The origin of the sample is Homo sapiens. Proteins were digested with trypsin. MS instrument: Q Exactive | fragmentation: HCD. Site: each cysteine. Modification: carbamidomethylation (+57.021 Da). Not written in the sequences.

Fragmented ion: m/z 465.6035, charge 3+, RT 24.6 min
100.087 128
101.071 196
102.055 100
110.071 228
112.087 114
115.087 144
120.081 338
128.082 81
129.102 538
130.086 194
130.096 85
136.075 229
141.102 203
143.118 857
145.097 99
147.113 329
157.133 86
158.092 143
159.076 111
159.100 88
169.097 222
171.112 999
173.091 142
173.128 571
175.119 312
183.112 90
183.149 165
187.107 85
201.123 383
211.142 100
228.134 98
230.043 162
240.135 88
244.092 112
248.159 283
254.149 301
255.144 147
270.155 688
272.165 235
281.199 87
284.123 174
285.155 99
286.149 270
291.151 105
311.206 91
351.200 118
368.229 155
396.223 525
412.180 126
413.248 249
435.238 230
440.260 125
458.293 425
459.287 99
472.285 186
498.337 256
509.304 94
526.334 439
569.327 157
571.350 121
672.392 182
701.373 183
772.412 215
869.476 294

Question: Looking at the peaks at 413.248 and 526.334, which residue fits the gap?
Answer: gap=113.086; residue=leucine or isoleucine (L/I); residue mass=113.084

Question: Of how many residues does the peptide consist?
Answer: 13 amino acid residues.

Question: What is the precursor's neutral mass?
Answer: 1393.789 Da, the result of (m/z minus 1.00728) times 3.

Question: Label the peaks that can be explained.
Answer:
immonium Q: 101.07
y1-H2O: 129.10
y1-NH3: 130.09
b3-H2O(2+): 141.10
y1: 147.11
b2-NH3: 169.10
y2: 248.16
b3-H2O: 281.20
int. PAD: 284.12
int. GIN: 285.16
y6(2+): 351.20
b4-NH3: 396.22
int. PADQ: 412.18
b4: 413.25
y8(2+): 435.24
y4: 458.29
a5: 498.34
b5-NH3: 509.30
b5: 526.33
y5-NH3: 569.33
y6: 701.37
y7: 772.41
y8: 869.48

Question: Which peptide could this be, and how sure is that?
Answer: KGINIPADQPITK, 99%